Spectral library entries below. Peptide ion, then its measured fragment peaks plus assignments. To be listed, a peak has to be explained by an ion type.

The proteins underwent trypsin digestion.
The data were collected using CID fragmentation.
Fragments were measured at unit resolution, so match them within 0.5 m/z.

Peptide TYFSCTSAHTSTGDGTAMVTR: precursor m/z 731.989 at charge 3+
237.10 9 a2
264.96 7 b2
375.17 4 y3
506.21 7 y4
577.17 10 y5
601.97 12 b5
635.25 9 b12-18^2+
746.33 5 y15^2+
797.00 9 y16^2+
809.21 6 b16^2+
844.97 10 b17^2+
848.30 6 y17^2+
850.22 5 y8
882.95 10 y18-18^2+
891.92 21 y18^2+
907.34 6 y9
959.90 4 b19^2+
965.53 100 y19^2+
Conf.: 0.99